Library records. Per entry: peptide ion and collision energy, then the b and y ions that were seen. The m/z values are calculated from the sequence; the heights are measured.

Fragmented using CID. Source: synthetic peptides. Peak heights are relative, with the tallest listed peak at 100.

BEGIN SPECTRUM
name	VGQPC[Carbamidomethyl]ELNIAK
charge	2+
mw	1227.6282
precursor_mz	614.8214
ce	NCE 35
|m/z (Th)|intensity|annotation|
|---|---|---|
|218.15|3|y2|
|285.16|17|b3|
|331.23|2|y3|
|424.22|1|y7^2+|
|445.28|5|y4|
|472.75|24|y8^2+|
|536.78|9|y9^2+|
|558.36|3|y5|
|565.29|2|y10^2+|
|687.40|2|y6|
|784.37|2|b7|
|847.43|2|y7|
|944.49|100|y8|
|1011.49|4|b9|
|1082.53|3|b10|
|1129.57|1|y10|
END SPECTRUM

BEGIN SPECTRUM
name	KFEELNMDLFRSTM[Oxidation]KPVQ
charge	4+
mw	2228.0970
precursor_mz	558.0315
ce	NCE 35
|m/z (Th)|intensity|annotation|
|---|---|---|
|246.14|1|y2|
|276.17|2|b2|
|324.17|3|b5^2+|
|343.20|4|y3|
|360.19|3|y6^2+|
|381.20|8|b6^2+|
|405.21|5|b3|
|408.23|10|y10^3+|
|446.72|21|b7^2+|
|471.29|2|y4|
|475.24|2|b11^3+|
|481.76|7|y8^2+|
|490.25|29|y12^3+|
|504.23|13|b8^2+|
|528.26|18|y13^3+|
|534.26|14|b4|
|537.93|5|b13^3+|
|608.97|1|y15^3+|
|611.83|77|y10^2+|
|618.33|3|y5|
|629.64|13|b15^3+|
|634.30|2|b10^2+|
|647.34|18|b5|
|651.99|2|y16^3+|
|661.99|1|b16^3+|
|669.35|100|y11^2+|
|701.01|7|y17^3+|
|719.38|5|y6|
|734.87|43|y12^2+|
|761.38|30|b6|
|791.89|11|y13^2+|
|806.41|1|y7|
|879.91|1|b14^2+|
|892.42|3|b7|
|992.49|3|b16^2+|
|1007.45|5|b8|
END SPECTRUM

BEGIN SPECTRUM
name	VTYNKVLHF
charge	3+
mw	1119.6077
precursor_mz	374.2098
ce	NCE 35
|m/z (Th)|intensity|annotation|
|---|---|---|
|166.09|6|y1|
|201.12|17|b2|
|258.15|4|y4^2+|
|303.15|3|y2|
|322.20|1|y5^2+|
|353.20|3|b6^2+|
|379.22|2|y6^2+|
|416.23|6|y3|
|460.75|100|y7^2+|
|478.23|7|b4|
|511.28|98|y8^2+|
|515.30|4|y4|
|606.32|1|b5|
|643.39|1|y5|
END SPECTRUM

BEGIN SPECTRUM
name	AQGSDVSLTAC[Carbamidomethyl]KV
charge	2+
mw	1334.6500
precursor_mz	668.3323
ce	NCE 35
|m/z (Th)|intensity|annotation|
|---|---|---|
|200.10|2|b2|
|246.18|19|y2|
|344.16|5|b4|
|406.21|35|y3|
|439.24|3|y8^2+|
|459.18|17|b5|
|477.25|57|y4|
|496.76|4|y9^2+|
|540.27|26|y10^2+|
|558.25|61|b6|
|568.78|2|y11^2+|
|578.30|82|y5|
|609.79|74|b12^2+|
|632.81|16|y12^2+|
|645.28|54|b7|
|691.38|33|y6|
|758.37|40|b8|
|778.41|100|y7|
|859.42|31|b9|
|877.48|32|y8|
|930.45|21|b10|
|992.51|21|y9|
|1090.48|42|b11|
|1136.56|6|y11|
|1218.58|1|b12|
END SPECTRUM

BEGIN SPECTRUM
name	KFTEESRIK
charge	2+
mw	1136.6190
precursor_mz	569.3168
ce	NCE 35
|m/z (Th)|intensity|annotation|
|---|---|---|
|260.20|4|y2|
|276.17|12|b2|
|361.67|1|b6^2+|
|377.22|2|b3|
|381.21|2|y6^2+|
|416.30|4|y3|
|431.74|13|y7^2+|
|439.72|7|b7^2+|
|496.26|30|b8^2+|
|503.33|23|y4|
|505.27|100|y8^2+|
|506.26|4|b4|
|632.37|16|y5|
|635.30|5|b5|
|722.34|2|b6|
|761.42|16|y6|
|862.46|45|y7|
|878.44|3|b7|
|991.52|16|b8|
|1009.53|36|y8|
END SPECTRUM

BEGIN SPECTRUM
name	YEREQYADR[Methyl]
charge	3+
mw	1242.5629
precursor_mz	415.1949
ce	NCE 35
|m/z (Th)|intensity|annotation|
|---|---|---|
|188.10|2|y3^2+|
|189.13|8|y1|
|269.63|7|y4^2+|
|289.63|4|b4^2+|
|293.11|16|b2|
|304.16|18|y2|
|333.66|2|y5^2+|
|353.66|24|b5^2+|
|375.20|60|y3|
|398.19|7|y6^2+|
|435.19|14|b6^2+|
|449.21|4|b3|
|470.71|3|b7^2+|
|476.24|100|y7^2+|
|528.23|2|b8^2+|
|538.26|36|y4|
|540.76|60|y8^2+|
|578.26|6|b4|
|666.32|1|y5|
|706.32|11|b5|
END SPECTRUM